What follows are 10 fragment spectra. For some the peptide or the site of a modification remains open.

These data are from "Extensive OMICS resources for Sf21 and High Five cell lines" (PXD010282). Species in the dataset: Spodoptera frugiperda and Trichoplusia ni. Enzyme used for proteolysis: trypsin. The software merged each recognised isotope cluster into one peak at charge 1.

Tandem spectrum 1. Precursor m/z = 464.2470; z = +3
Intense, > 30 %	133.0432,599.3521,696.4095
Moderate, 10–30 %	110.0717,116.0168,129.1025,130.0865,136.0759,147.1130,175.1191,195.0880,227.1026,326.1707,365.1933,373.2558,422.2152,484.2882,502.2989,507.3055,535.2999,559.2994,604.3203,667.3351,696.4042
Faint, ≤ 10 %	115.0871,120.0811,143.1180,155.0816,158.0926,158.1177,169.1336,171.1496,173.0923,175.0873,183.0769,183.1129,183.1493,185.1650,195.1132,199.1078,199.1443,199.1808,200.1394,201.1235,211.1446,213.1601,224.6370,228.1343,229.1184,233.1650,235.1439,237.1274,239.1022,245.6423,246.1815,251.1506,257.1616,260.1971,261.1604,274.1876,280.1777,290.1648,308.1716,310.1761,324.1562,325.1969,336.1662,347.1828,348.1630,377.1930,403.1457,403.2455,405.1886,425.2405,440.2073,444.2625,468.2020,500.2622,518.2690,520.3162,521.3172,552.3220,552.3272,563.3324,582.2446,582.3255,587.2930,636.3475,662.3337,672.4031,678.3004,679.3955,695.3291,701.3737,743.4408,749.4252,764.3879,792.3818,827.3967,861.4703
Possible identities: {"NIHGIC[+57.0215]PPEVVR": 0.99}
Matched intensity: 60%
Stretches of unproven order: N1-I2
Assignments: {"110.0717": "H immonium", "133.0432": "C(cam) immonium", "158.0926": "y1-17", "171.1496": "internal VV-28", "175.1191": "y1", "195.0880": "internal HG", "195.1132": "internal PP", "199.1078": "internal PE-28", "199.1443": "internal VV", "200.1394": "a2", "201.1235": "internal EV-28", "227.1026": "internal PE", "228.1343": "b2", "229.1184": "internal EV", "251.1506": "internal IH", "257.1616": "y2-17", "274.1876": "y2", "308.1716": "internal IHG", "324.1562": "internal PPE", "326.1707": "internal PEV", "347.1828": "b3-18", "365.1933": "b3", "373.2558": "y3", "405.1886": "b4-17", "422.2152": "b4", "425.2405": "internal PEVV", "468.2020": "internal HGIC[+57.0215]", "484.2882": "y4-18", "502.2989": "y4", "507.3055": "a5", "518.2690": "b5-17", "535.2999": "b5", "582.3255": "y5-17", "599.3521": "y5", "667.3351": "a6", "678.3004": "b6-17", "695.3291": "b6", "696.4042": "y6", "764.3879": "a7", "792.3818": "b7"}

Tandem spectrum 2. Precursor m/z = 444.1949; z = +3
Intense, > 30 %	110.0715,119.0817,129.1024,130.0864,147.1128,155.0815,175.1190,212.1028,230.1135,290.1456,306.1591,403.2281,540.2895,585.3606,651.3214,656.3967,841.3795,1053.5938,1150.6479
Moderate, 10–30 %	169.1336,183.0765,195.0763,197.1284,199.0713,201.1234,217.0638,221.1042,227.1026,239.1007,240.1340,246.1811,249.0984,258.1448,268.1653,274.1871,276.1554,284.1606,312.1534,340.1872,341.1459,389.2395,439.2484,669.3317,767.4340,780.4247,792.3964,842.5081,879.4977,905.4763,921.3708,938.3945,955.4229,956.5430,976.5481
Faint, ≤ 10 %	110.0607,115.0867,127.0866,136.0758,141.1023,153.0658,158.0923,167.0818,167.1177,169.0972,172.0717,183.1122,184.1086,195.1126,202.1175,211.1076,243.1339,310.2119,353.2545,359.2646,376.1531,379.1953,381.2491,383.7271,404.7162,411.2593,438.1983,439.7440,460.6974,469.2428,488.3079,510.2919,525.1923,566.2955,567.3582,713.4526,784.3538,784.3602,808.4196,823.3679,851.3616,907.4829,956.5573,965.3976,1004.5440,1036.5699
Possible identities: {"M[+15.9949]DLNGDEHIDR": 0.99}
Matched intensity: 27%
Stretches of unproven order: M1-L3
Assignments: {"110.0715": "H immonium", "158.0923": "y1-17", "175.1190": "y1", "199.0713": "b2-64", "202.1175": "y3(2+)", "290.1456": "y2", "312.1534": "b3-64", "376.1531": "b3", "403.2281": "y3", "540.2895": "y4", "651.3214": "y5-18", "669.3317": "y5", "784.3602": "y6", "823.3679": "y7-18", "841.3795": "y7", "938.3945": "y8-17", "955.4229": "y8"}

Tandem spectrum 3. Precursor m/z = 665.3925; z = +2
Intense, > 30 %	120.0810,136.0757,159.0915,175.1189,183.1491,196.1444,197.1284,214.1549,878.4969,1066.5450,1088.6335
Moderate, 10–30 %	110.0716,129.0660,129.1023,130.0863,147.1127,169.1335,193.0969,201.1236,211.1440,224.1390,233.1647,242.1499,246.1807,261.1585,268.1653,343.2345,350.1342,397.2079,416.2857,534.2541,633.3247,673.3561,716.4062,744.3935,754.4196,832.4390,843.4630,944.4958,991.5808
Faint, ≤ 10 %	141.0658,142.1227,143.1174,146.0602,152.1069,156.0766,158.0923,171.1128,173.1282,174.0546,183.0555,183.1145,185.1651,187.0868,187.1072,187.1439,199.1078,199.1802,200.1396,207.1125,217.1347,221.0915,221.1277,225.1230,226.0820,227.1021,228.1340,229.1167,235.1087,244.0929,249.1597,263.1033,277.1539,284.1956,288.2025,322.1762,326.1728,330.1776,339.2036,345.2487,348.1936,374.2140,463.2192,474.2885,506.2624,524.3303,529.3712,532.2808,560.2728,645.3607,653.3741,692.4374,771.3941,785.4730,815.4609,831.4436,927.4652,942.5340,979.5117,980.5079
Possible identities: {"QLPIGEYLAVVK": 0.99}
Matched intensity: 34%
Organism: Spodoptera frugiperda
Stretches of unproven order: Q1-L2, G5-E6
Assignments: {"129.1023": "y1-18", "130.0863": "y1-17", "136.0757": "Y immonium", "147.1127": "y1", "214.1549": "a2", "224.1390": "b2-18", "225.1230": "b2-17", "242.1499": "b2", "246.1807": "y2", "268.1653": "internal PIG", "284.1956": "internal LAV", "322.1762": "b3-17", "339.2036": "b3", "345.2487": "y3", "348.1936": "internal YLA", "350.1342": "internal GEY", "397.2079": "internal PIGE", "416.2857": "y4", "463.2192": "internal IGEY", "529.3712": "y5", "560.2728": "internal PIGEY", "673.3561": "internal PIGEYL", "692.4374": "y6", "878.4969": "y8", "991.5808": "y9", "1088.6335": "y10"}

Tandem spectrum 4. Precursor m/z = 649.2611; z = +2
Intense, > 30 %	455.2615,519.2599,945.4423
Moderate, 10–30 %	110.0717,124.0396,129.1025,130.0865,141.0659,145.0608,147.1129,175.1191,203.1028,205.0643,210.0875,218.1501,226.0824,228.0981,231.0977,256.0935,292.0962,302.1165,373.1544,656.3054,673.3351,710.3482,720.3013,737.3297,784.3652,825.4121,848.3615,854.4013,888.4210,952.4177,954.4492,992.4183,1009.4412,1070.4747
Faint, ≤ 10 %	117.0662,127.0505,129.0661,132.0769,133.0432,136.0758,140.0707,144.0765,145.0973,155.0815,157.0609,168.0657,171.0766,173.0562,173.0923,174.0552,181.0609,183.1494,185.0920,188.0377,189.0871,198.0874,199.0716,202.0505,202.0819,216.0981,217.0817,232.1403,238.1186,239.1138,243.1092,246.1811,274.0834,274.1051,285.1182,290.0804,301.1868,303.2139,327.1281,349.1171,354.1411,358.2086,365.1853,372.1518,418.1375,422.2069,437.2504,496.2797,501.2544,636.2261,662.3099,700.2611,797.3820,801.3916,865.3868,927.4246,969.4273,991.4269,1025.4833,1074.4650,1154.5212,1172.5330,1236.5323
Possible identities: {"NQDM[+15.9949]MDSDVAR": 0.55, "NQDMM[+15.9949]DSDVAR": 0.35}
Too few site-determining ions to place the modification firmly.
Organism: Spodoptera frugiperda
Assignments, assuming the first: {"175.1191": "y1", "226.0824": "b2-17", "243.1092": "b2", "662.3099": "y6"}

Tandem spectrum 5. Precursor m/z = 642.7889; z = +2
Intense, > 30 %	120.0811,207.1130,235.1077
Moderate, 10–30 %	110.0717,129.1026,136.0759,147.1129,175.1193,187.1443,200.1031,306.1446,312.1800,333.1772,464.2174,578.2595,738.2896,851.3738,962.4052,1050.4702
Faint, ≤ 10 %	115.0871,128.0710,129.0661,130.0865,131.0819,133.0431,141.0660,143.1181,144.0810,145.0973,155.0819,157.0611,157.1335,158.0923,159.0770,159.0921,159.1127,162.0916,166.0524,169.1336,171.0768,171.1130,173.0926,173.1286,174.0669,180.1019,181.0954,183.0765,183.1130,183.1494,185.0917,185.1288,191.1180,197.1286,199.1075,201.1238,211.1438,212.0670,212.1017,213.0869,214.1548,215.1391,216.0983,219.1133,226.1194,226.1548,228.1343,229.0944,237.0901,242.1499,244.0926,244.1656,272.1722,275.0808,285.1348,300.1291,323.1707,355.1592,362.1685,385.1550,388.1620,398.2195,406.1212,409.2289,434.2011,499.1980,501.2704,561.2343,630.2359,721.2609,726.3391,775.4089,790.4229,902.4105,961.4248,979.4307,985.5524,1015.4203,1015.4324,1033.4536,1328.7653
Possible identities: {"SFAQLC[+57.0215]NMGEK": 0.99}
Matched intensity: 57%
Stretches of unproven order: S1-F2, G9-E10
Assignments: {"120.0811": "F immonium", "129.1026": "y1-18", "130.0865": "y1-17", "133.0431": "C(cam) immonium", "147.1129": "y1", "191.1180": "internal FA-28", "200.1031": "internal AQ", "207.1130": "a2", "214.1548": "internal QL-28", "219.1133": "internal FA", "235.1077": "b2", "242.1499": "internal QL", "275.0808": "internal C[+57.0215]N", "306.1446": "b3", "333.1772": "y3", "388.1620": "internal LC[+57.0215]N", "406.1212": "internal C[+57.0215]NM", "434.2011": "b4", "464.2174": "y4", "561.2343": "y5-17", "578.2595": "y5", "721.2609": "y6-17", "738.2896": "y6", "851.3738": "y7", "961.4248": "y8-18", "962.4052": "y8-17", "979.4307": "y8", "1050.4702": "y9"}

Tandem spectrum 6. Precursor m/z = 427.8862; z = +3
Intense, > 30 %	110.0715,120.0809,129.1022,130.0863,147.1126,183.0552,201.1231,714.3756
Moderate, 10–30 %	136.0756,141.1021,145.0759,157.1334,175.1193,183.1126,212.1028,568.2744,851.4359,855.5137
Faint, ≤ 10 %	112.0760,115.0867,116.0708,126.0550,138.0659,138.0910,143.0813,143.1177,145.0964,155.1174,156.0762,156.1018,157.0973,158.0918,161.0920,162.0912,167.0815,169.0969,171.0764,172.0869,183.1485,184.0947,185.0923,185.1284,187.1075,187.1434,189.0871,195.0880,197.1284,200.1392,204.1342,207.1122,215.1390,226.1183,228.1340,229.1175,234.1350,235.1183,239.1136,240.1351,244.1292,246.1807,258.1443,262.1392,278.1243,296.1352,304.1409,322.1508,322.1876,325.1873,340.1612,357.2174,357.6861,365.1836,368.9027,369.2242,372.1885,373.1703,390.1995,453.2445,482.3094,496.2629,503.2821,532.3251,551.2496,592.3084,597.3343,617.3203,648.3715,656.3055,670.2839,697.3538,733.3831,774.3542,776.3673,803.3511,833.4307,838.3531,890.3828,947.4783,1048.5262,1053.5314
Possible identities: {"DLTTHPNLQDK": 0.99}
Matched intensity: 43%
Stretches of unproven order: D1-L2
Assignments: {"110.0715": "H immonium", "129.1022": "y1-18", "130.0863": "y1-17", "147.1126": "y1", "201.1231": "a2", "229.1175": "b2", "244.1292": "y2-18", "262.1392": "y2", "322.1508": "internal TTH-18", "325.1873": "internal PNL", "340.1612": "internal TTH", "372.1885": "y3-18", "373.1703": "y3-17", "390.1995": "y3", "453.2445": "internal LTTH", "503.2821": "y4", "568.2744": "b5", "617.3203": "y5", "697.3538": "y6-17", "714.3756": "y6", "833.4307": "y7-18", "851.4359": "y7", "1053.5314": "y9"}

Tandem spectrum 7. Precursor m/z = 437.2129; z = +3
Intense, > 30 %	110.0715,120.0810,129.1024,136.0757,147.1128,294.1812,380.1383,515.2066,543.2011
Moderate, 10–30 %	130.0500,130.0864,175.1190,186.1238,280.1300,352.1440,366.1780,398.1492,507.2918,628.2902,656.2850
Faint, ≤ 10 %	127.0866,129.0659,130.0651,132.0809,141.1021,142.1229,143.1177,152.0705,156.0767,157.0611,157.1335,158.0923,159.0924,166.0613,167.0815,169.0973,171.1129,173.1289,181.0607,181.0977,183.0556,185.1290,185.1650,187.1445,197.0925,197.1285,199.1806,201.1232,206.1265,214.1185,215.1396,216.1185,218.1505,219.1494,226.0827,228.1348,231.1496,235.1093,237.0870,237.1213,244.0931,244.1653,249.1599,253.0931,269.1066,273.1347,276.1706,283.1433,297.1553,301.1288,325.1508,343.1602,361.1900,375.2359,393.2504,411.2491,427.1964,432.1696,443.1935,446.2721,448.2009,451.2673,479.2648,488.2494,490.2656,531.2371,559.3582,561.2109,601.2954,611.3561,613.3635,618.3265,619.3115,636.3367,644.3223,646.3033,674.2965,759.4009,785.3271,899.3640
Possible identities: {"EMHYLENVFK": 0.99}
Matched intensity: 66%
Stretches of unproven order: E1-H3
Assignments: {"110.0715": "H immonium", "120.0810": "F immonium", "129.1024": "y1-18", "130.0864": "y1-17", "136.0757": "Y immonium", "147.1128": "y1", "186.1238": "internal NV-28", "197.1285": "y3(2+)", "214.1185": "internal NV", "226.0827": "internal EN-18", "244.0931": "internal EN", "269.1066": "internal MH", "273.1347": "internal HY-28", "276.1706": "y2-18", "294.1812": "y2", "301.1288": "internal HY", "325.1508": "internal ENV-18", "343.1602": "internal ENV", "361.1900": "internal NVF", "375.2359": "y3-18", "380.1383": "b3-18", "393.2504": "y3", "398.1492": "b3", "432.1696": "internal MHY", "490.2656": "y4-17", "507.2918": "y4", "543.2011": "b4-18", "561.2109": "b4", "618.3265": "y5-18", "619.3115": "y5-17", "636.3367": "y5", "646.3033": "a5", "656.2850": "b5-18", "674.2965": "b5", "785.3271": "b6-18", "899.3640": "b7-18"}

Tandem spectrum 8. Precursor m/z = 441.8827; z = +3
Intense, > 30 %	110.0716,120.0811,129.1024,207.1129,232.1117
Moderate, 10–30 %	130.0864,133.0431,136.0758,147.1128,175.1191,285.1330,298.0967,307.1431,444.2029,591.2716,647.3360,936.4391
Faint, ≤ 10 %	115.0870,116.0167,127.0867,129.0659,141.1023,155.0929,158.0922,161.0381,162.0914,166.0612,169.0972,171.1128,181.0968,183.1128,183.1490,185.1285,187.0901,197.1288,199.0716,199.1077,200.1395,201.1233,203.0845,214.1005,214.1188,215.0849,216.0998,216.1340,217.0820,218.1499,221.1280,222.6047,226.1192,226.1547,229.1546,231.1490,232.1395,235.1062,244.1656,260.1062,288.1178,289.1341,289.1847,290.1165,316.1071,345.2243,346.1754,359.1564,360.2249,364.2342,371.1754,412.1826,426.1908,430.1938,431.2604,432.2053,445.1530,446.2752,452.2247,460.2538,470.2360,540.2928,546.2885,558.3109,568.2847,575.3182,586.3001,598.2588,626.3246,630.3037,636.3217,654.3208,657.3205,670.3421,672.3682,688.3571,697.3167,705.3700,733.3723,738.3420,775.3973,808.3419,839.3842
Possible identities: {"C[+57.0215]VKPTFFHC[+57.0215]K": 0.99}
Matched intensity: 58%
Stretches of unproven order: C1-V2
Assignments: {"110.0716": "H immonium", "120.0811": "F immonium", "129.1024": "y1-18", "130.0864": "y1-17", "133.0431": "a1", "147.1128": "y1", "171.1128": "internal PT-28", "181.0968": "internal PT-18", "199.1077": "internal PT", "222.6047": "y3(2+)", "226.1547": "internal KP", "232.1117": "a2", "260.1062": "b2", "285.1330": "internal FH", "289.1341": "y2-18", "290.1165": "y2-17", "298.0967": "internal HC[+57.0215]", "307.1431": "y2", "346.1754": "internal PTF", "371.1754": "b3-17", "426.1908": "y3-18", "432.2053": "b7-17(2+)", "444.2029": "y3", "558.3109": "a5", "568.2847": "b5-18", "586.3001": "b5", "591.2716": "y4", "630.3037": "internal PTFFH", "705.3700": "a6", "733.3723": "b6", "738.3420": "y5", "839.3842": "y6", "936.4391": "y7"}

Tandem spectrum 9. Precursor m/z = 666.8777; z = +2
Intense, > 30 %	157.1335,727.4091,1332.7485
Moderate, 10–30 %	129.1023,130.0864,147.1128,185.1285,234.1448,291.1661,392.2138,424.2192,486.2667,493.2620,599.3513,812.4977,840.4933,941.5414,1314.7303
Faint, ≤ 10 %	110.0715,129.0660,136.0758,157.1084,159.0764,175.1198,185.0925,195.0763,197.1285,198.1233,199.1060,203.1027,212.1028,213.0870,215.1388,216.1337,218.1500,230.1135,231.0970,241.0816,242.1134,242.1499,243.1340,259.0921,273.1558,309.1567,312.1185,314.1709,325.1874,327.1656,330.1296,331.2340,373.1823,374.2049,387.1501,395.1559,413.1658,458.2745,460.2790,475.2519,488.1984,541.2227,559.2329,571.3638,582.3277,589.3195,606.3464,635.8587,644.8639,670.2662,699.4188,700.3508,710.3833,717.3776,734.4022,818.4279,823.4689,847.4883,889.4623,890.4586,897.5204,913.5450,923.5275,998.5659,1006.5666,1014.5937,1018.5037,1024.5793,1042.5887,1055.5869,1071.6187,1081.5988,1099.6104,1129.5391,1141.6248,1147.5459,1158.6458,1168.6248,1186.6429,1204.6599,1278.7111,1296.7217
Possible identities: {"RSEIIQLTTGSK": 0.99}
Matched intensity: 66%
Organism: Spodoptera frugiperda
Stretches of unproven order: R1-E3
Assignments: {"129.1023": "y1-18", "130.0864": "y1-17", "147.1128": "y1", "159.0764": "internal TG", "185.0925": "internal TT-18", "197.1285": "internal LT-18", "203.1027": "internal TT", "215.1388": "internal LT", "216.1337": "y2-18", "234.1448": "y2", "242.1499": "internal IQ", "243.1340": "internal EI", "273.1558": "y3-18", "291.1661": "y3", "373.1823": "b3", "374.2049": "y4-18", "392.2138": "y4", "458.2745": "a4", "475.2519": "y5-18", "486.2667": "b4", "493.2620": "y5", "582.3277": "b5-17", "589.3195": "y6-17", "599.3513": "b5", "606.3464": "y6", "699.4188": "a6", "710.3833": "b6-17", "717.3776": "y7-17", "727.4091": "b6", "734.4022": "y7", "812.4977": "a7", "823.4689": "b7-17", "840.4933": "b7", "847.4883": "y8", "913.5450": "a8", "923.5275": "b8-18", "941.5414": "b8", "1014.5937": "a9", "1024.5793": "b9-18", "1042.5887": "b9", "1071.6187": "a10", "1081.5988": "b10-18", "1099.6104": "b10", "1158.6458": "y11-18", "1168.6248": "b11-18", "1186.6429": "b11", "1332.7485": "parent"}

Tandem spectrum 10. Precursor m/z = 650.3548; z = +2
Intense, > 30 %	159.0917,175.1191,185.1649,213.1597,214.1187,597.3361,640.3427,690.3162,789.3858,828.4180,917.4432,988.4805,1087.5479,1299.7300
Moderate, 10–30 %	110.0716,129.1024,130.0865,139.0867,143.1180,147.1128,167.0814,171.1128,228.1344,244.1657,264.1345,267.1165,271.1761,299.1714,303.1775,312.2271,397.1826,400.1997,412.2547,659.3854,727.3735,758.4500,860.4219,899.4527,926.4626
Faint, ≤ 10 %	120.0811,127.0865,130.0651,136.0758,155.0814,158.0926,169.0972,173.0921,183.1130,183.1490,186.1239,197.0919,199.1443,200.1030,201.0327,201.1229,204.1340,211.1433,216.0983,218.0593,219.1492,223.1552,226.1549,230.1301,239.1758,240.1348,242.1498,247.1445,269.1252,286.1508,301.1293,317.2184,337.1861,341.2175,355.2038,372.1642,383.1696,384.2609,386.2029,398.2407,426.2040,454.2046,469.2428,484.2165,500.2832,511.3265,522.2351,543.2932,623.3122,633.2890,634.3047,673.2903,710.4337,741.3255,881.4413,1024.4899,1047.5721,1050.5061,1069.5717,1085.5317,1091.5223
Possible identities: {"LVVAGAVGSNEQR": 0.99}
Matched intensity: 47%
Stretches of unproven order: L1-V2, S9-E11
Assignments: {"143.1180": "internal VA-28", "158.0926": "y1-17", "171.1128": "internal VA", "175.1191": "y1", "185.1649": "a2", "199.1443": "internal VV", "200.1030": "internal AGA", "213.1597": "b2", "228.1344": "internal VAG", "286.1508": "y2-17", "299.1714": "internal VAGA", "303.1775": "y2", "312.2271": "b3", "511.3265": "b6", "633.2890": "y5", "673.2903": "y6-17", "690.3162": "y6", "789.3858": "y7", "860.4219": "y8", "917.4432": "y9", "988.4805": "y10", "1087.5479": "y11"}